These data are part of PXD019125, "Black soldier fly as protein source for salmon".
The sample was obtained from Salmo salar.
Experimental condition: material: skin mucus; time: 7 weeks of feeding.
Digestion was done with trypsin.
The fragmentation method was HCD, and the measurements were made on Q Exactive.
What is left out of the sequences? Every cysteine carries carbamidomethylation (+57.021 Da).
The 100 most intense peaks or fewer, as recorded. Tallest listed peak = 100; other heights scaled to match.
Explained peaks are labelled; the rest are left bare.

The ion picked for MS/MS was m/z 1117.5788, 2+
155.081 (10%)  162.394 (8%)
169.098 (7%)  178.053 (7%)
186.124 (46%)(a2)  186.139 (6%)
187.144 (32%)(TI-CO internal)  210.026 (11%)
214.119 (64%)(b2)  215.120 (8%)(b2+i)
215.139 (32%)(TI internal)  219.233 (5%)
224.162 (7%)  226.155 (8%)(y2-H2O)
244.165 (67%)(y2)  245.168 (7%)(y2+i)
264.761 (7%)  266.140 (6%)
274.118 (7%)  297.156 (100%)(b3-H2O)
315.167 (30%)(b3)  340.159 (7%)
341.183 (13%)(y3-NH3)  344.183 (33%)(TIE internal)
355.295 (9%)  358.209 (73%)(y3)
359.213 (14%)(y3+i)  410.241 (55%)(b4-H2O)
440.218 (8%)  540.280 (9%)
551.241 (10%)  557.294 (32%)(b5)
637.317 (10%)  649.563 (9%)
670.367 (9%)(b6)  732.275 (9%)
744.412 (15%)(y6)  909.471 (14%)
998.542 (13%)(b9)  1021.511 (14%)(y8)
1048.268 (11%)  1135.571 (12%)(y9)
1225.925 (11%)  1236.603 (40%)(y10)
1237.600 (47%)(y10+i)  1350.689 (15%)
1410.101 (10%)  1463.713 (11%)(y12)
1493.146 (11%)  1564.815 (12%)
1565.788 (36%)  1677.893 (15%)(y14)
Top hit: NVTIEITNLTNNYCLINPK, confident, 99%
Formula: C97H160N26O32S; Monoisotopic mass: 2233.1413 Da; Precursor error: +0.8 ppm; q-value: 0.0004; Precursor neutral mass: 2233.143 Da; Order not fixed by the main ion series: N1-V2, I4-E5, N8-L9, N12-Y13, C14-I16, P18-K19